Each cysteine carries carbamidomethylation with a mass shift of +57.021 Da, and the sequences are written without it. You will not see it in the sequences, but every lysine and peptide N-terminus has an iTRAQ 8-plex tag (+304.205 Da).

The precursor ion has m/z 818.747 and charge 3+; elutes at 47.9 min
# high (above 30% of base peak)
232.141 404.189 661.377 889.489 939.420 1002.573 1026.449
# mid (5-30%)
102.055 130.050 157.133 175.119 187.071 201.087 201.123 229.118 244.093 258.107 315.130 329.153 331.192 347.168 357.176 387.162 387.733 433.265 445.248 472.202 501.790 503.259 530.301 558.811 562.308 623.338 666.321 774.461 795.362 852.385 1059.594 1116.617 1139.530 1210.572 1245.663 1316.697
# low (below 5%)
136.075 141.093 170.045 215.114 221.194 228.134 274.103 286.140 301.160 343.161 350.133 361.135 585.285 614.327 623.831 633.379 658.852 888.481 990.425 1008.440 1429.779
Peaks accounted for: 175.119 -> y1 +R, 232.141 -> y2 +G, 433.265 -> b1 +Q, 562.308 -> b2 +E, 661.377 -> b3 +V, 774.461 -> b4 +I, 889.489 -> b5 +D, 1002.573 -> b6 +L, 1059.594 -> b7 +G, 1116.617 -> b8 +G, 1245.663 -> b9 +E, 1316.697 -> b10 +A, 1429.779 -> b11 +I, 215.114 -> y2-NH3, 329.153 -> y3-NH3, 1008.440 -> y10-NH3, 633.379 -> a3, 187.071 -> internal-GE, 201.087 -> internal-EA, 201.123 -> internal-IS, 228.134 -> internal-LGG, 229.118 -> internal-EV, 244.093 -> internal-GGE, 258.107 -> internal-GEA, 274.103 -> internal-SGE, 286.140 -> internal-DLG, 315.130 -> internal-GGEA, 343.161 -> internal-DLGG, 350.133 -> internal-GEY, 357.176 -> internal-LGGE, 361.135 -> internal-SSGE, 102.055 -> E immonium, 136.075 -> Y immonium
Match: QEVIDLGGEAISSGEYVGNGR
Est. probability: 0.99
Modified residues: only the fixed ones
Elemental formula: C97[13C]7H168N29[15N]O38
Calculated mass: 2453.2341 Da
Share of listed intensity explained: 59%
Bond coverage: 13 of 20
Neutral mass: 2453.219 Da
Peptide ends: one end was not made by the enzyme
Order taken from the database: S12-N19

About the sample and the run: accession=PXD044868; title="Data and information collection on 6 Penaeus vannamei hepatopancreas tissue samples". Sample species: Penaeus vannamei. Experimental condition: material: hepatopancreas; treatment: white spot syndrome virus infection; time: 12 h post infection. The sample was digested using trypsin. Data were collected on Q Exactive HF.